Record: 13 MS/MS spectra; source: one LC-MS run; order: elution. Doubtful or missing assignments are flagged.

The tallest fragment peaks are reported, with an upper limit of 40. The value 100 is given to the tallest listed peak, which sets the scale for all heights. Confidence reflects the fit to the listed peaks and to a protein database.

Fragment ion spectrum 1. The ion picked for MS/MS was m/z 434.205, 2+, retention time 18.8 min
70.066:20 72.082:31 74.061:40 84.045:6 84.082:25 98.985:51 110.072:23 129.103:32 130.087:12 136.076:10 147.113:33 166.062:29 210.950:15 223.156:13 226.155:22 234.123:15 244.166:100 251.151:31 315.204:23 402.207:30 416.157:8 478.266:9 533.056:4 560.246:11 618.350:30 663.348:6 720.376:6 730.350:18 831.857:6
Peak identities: {"147.11": "y1", "244.17": "y2", "315.20": "y3", "478.27": "y4", "663.35": "y6", "720.38": "y7", "129.10": "y1-H2O", "130.09": "y1-NH3", "226.16": "y2-H2O", "560.25": "b6-CH4SO", "402.21": "p-CH4SO++", "70.07": "imm(P)", "84.05": "imm(Q-NH3)", "84.08": "imm(K-NH3)", "136.08": "imm(Y)"}
Sequence: M(+15.99)GGQYAPK [99%]
PTMs: oxidation on M1 | Protein match: 40S ribosomal protein S4 (PF3D7_1105400, Q8IIU8) | Precursor neutral mass: 866.395 Da

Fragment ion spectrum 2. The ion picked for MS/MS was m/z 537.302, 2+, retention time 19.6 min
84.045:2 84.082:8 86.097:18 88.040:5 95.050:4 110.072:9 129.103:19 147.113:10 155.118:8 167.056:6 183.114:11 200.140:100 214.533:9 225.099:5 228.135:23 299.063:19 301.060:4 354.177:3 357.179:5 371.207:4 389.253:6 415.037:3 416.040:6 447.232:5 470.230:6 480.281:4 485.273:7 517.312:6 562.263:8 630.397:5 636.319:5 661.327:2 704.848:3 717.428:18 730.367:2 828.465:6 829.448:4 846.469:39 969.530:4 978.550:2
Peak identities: {"147.11": "y1", "389.25": "y3", "517.31": "y4", "630.40": "y5", "717.43": "y6", "846.47": "y7", "480.28": "y8++", "228.14": "b2", "357.18": "b3", "129.10": "y1-H2O", "828.47": "y7-H2O", "829.45": "y7-NH3", "200.14": "a2", "371.21": "internal-QNK", "84.05": "imm(E-H2O)", "84.08": "imm(K-NH3)", "86.10": "imm(L/I)"}
Sequence: NIESIQNKK [99%]
PTMs: none | Protein match: Merozoite surface protein 9 (MSP9, Q8I5D2) | Precursor neutral mass: 1072.589 Da

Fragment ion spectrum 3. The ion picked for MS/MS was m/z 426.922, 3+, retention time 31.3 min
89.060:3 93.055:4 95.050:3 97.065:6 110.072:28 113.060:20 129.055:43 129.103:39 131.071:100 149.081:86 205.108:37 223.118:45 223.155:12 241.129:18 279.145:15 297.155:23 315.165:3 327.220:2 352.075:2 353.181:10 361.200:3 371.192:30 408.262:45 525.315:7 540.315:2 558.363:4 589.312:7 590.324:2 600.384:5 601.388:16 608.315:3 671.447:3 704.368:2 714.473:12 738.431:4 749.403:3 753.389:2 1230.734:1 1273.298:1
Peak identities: {"558.36": "y5", "671.45": "y6", "540.32": "y10++", "315.17": "b3", "608.32": "b6", "361.20": "b7++", "129.10": "y1-H2O", "297.16": "b3-H2O", "149.08": "b3-H2O++", "704.37": "b7-NH3", "110.07": "imm(H)"}
Sequence: AKDGVHIINLAK [90%]
PTMs: none | Protein match: Small ribosomal subunit protein uS2 (RPS2, Q8IJD4) | Precursor neutral mass: 1277.744 Da

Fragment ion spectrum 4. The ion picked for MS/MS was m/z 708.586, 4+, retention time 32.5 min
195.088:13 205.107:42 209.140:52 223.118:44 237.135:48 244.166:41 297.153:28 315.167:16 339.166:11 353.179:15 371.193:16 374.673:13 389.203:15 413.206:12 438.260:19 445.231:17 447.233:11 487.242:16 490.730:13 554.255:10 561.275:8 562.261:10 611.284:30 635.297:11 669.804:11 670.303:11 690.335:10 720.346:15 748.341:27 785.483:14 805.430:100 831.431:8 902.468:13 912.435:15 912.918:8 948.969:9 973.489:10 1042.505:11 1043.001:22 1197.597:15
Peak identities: {"244.17": "y2", "902.47": "y7", "1197.60": "y10", "912.44": "y15++", "1042.51": "y17++", "237.14": "b2", "554.26": "b5", "611.28": "b6", "748.34": "b7", "374.67": "b7++", "209.14": "a2", "720.35": "a7", "1043.00": "y17++ iso1"}
Sequence: HVTTDGHPYYYNSVTGHSQWEKPK [90%]
PTMs: none | Protein match: RNA-binding protein, putative (PF3D7_0823200, Q8IB66) | Precursor neutral mass: 2830.315 Da

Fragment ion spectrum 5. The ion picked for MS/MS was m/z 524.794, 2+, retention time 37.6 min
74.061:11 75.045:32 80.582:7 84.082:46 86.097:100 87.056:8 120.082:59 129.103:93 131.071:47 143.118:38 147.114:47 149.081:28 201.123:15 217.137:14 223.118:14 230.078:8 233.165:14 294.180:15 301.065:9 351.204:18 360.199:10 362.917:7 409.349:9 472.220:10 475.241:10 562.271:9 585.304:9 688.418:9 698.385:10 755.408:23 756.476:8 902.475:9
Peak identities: {"147.11": "y1", "294.18": "y2", "351.20": "y3", "472.22": "b4", "585.30": "b5", "698.39": "b6", "755.41": "b7", "902.48": "b8", "129.10": "y1-H2O", "84.08": "imm(K-NH3)", "86.10": "imm(L/I)", "120.08": "imm(F)"}
Sequence: ERADIIGFK [99%]
PTMs: none | Protein match: 40S ribosomal protein S29, putative (PF3D7_0705700, C0H4K8) | Precursor neutral mass: 1047.573 Da

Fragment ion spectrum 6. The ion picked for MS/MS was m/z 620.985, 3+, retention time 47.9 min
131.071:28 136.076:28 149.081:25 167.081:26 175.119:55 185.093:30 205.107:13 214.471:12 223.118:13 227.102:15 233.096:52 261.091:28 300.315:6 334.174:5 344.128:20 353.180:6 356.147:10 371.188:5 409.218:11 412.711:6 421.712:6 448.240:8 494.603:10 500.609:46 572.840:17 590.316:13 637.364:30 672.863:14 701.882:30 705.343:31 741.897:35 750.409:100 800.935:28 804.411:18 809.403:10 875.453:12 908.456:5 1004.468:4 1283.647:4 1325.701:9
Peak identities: {"175.12": "y1", "572.84": "y9++", "637.36": "y10++", "701.88": "y11++", "750.41": "y12++", "500.61": "y12+++", "800.94": "y13++", "261.09": "b2", "741.90": "y12-NH3++", "344.13": "b3-H2O", "233.10": "a2", "227.10": "internal-PE", "356.15": "internal-PEE"}
Sequence: EMTPEEIVNSRPFRR [90%]
PTMs: none | Protein match: DNA/RNA-binding protein ALBA1 (ALBA1, Q8IAX8) | Precursor neutral mass: 1859.933 Da

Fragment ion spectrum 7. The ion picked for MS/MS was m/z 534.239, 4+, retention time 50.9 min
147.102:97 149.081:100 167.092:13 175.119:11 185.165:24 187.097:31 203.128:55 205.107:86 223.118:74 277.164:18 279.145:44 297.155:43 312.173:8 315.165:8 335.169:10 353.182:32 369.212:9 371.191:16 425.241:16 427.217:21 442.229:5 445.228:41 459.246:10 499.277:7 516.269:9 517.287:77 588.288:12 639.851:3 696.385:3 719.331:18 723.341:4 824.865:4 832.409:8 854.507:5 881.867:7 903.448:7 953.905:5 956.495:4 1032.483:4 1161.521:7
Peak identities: {"175.12": "y1", "312.17": "y2", "459.25": "y3", "588.29": "y4", "719.33": "y5", "832.41": "y6", "903.45": "y7", "1032.48": "y8", "1161.52": "y9", "723.34": "y11++", "881.87": "y14++", "953.91": "y16++"}
Sequence: VGAGSDSDFHEEAIMEFHR [90%]
PTMs: none | Protein match: Erythrocyte membrane-associated antigen (PF3D7_0703500, Q8IC35) | Precursor neutral mass: 2132.927 Da

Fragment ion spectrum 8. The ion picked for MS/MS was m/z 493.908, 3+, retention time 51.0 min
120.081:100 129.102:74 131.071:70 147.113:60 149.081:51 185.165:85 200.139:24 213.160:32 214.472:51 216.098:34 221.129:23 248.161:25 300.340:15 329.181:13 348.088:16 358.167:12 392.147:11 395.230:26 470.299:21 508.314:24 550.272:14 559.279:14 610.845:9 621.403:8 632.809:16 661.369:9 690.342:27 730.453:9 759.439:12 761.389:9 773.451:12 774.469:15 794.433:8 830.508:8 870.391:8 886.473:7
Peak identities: {"147.11": "y1", "248.16": "y2", "395.23": "y3", "508.31": "y4", "621.40": "y5", "559.28": "y9++", "632.81": "y10++", "216.10": "b2", "129.10": "y1-H2O", "550.27": "y9-H2O++", "392.15": "internal-FED", "120.08": "imm(F)"}
Sequence: NTFEDDHIIFTK [99%]
PTMs: none | Protein match: 60S ribosomal subunit protein L24, putative (PF3D7_0506100, Q8I441) | Precursor neutral mass: 1478.702 Da

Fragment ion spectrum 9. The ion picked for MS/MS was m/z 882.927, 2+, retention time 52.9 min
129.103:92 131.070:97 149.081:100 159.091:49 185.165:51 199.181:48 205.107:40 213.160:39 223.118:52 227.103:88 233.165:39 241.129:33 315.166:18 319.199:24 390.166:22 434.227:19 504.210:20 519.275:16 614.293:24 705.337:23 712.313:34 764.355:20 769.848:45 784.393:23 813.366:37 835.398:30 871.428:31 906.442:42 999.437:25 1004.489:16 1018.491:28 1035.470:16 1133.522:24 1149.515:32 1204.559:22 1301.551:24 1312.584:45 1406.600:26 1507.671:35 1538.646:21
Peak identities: {"764.36": "y6", "835.40": "y7", "906.44": "y8", "1035.47": "y9", "1149.52": "y10", "1312.58": "y11", "769.85": "y13++", "129.10": "y1-H2O", "712.31": "y12-H2O++", "199.18": "a2", "390.17": "internal-PEY", "504.21": "internal-PEYN"}
Sequence: LIPEYNEAANM(+15.99)LNEK [99%]
PTMs: oxidation on M11 | Protein match: Protein disulfide-isomerase (PF3D7_0827900, C0H4Y6) | Precursor neutral mass: 1763.839 Da

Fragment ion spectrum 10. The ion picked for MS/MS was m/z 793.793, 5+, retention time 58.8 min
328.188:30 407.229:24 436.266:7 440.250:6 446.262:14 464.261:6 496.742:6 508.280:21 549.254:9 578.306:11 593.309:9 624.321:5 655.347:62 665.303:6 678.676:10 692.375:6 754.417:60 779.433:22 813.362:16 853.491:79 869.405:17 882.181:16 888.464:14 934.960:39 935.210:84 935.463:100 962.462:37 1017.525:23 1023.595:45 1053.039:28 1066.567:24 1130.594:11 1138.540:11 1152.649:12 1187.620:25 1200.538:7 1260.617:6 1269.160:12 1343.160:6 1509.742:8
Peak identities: {"407.23": "y3", "508.28": "y4", "655.35": "y5", "754.42": "y6", "853.49": "y7", "1023.60": "y9", "1152.65": "y10", "1509.74": "y13", "1130.59": "y19++", "1187.62": "y20++", "1269.16": "y21++", "328.19": "b3", "692.38": "b6", "496.74": "b9++", "1260.62": "y21-NH3++", "464.26": "internal-VLNH"}
Sequence: VEVLNHNGETTSFYNEVEKHKENNEGIVVFTYPK [90%]
PTMs: none | Protein match: Peroxiredoxin (PF3D7_1027300, Q8IJD0) | Precursor neutral mass: 3963.929 Da

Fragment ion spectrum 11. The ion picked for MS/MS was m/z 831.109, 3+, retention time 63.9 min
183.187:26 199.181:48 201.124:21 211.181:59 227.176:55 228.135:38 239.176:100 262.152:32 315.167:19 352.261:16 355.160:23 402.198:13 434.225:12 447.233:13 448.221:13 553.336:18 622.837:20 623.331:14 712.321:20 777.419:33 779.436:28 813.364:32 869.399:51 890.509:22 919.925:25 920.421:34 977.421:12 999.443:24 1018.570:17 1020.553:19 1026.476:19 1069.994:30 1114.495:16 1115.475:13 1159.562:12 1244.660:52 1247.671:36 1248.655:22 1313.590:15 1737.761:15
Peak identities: {"777.42": "y7", "890.51": "y8", "1018.57": "y9", "1244.66": "y11", "622.84": "y11++", "228.14": "b2", "1247.67": "b11"}
Sequence: VQIKDKDTTFAPEQISAMVLEK [60%]; alternatively anything else [40%]
Precursor neutral mass: 2490.305 Da

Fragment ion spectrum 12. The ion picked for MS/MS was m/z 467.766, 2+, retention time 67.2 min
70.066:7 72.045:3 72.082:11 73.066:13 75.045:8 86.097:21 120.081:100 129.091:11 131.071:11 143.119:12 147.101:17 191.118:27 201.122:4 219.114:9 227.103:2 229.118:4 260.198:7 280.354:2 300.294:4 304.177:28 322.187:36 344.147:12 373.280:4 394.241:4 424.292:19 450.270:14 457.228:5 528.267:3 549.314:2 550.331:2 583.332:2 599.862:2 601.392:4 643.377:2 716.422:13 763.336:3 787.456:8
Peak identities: {"260.20": "y2", "373.28": "y3", "601.39": "y5", "716.42": "y6", "787.46": "y7", "219.11": "b2", "191.12": "a2", "201.12": "internal-DL-CO", "229.12": "internal-DL", "344.15": "internal-DLD", "457.23": "internal-DLDL", "86.10": "imm(L/I)", "120.08": "imm(F)"}
Sequence: FADLDLLK [99%]
PTMs: none | Protein match: Uncharacterized protein (PF3D7_1135400, Q8II11) | Precursor neutral mass: 933.517 Da

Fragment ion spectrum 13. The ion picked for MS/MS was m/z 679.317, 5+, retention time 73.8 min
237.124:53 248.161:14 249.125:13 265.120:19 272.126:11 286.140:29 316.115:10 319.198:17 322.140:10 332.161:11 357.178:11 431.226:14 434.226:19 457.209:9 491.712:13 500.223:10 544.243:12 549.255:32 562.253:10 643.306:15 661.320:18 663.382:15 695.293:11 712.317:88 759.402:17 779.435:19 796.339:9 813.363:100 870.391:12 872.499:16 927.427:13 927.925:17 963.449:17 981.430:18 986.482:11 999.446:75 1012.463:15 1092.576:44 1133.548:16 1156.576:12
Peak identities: {"248.16": "y2", "319.20": "y3", "434.23": "y4", "549.26": "y5", "712.32": "y6", "813.36": "y7", "999.45": "y8", "500.22": "y8++", "286.14": "b3", "357.18": "b4", "986.48": "b10", "1133.55": "b11", "1012.46": "b19++", "695.29": "y6-NH3", "796.34": "y7-NH3", "981.43": "y8-H2O", "491.71": "y8-NH3++", "237.12": "internal-TY-CO", "265.12": "internal-TY", "272.13": "internal-GVD", "316.12": "internal-DAE"}
Sequence: AVDAETAEKAFKQYANDNGVDGVWTYDDATK [90%]
PTMs: none | Protein match: Immunoglobulin G-binding protein G (spg, P06654) | Precursor neutral mass: 3391.549 Da

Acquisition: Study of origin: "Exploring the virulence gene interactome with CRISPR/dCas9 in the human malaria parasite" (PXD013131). Species of origin: Plasmodium falciparum 3D7. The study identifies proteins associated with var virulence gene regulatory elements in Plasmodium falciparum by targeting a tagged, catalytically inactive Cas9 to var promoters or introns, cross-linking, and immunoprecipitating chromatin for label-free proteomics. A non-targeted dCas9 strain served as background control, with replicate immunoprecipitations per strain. Experimental condition: strain: 3D7. The enzyme used for digestion was trypsin. Instrument = Q Exactive HF-X; fragmentation = HCD.